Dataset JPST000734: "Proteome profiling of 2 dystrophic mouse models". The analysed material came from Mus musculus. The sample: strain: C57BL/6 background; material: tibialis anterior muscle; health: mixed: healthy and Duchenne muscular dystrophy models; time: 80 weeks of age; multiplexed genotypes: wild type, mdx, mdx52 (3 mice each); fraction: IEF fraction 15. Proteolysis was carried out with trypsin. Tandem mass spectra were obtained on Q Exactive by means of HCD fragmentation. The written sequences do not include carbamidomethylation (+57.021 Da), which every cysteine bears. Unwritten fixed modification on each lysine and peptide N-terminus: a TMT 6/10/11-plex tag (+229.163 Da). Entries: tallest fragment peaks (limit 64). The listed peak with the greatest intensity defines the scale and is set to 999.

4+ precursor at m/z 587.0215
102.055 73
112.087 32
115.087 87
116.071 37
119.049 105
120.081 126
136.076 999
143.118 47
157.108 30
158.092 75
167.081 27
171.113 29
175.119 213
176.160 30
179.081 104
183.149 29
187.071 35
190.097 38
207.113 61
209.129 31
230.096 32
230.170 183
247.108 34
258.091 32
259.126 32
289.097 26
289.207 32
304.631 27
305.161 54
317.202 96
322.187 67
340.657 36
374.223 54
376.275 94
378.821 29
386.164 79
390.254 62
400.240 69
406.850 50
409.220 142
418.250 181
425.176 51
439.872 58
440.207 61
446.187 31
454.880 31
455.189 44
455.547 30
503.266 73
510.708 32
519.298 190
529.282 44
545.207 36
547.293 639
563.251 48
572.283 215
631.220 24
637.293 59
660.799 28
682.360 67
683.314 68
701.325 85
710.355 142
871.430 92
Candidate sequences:
- STEYPCAGLVEGLEYSFR with a calcium ion in place of two protons (+37.947 Da) (unlocalised): 90%
Source protein: Titin (Ttn, A2ASS6)
Protein's organism: Mus musculus
Neutral mass: 2344.057 Da
Annotated peaks: {"102.055": "E immonium", "112.087": "R-NH3 immonium", "120.081": "F immonium", "136.076": "Y immonium", "143.118": "internal GL-CO", "157.108": "y1-H2O", "158.092": "y1-NH3", "171.113": "internal GL", "175.119": "y1", "230.096": "internal PC-CO", "230.170": "whole tag", "258.091": "internal PC", "289.097": "internal CAG", "289.207": "a1", "305.161": "y2-NH3", "317.202": "b1", "322.187": "y2", "390.254": "a2", "400.240": "b2-H2O", "409.220": "y3", "418.250": "b2", "510.708": "y8-H2O²⁺", "519.298": "a3", "529.282": "b3-H2O", "547.293": "b3", "572.283": "y4", "682.360": "a4", "683.314": "y5-H2O", "701.325": "y5", "710.355": "b4", "871.430": "y7"}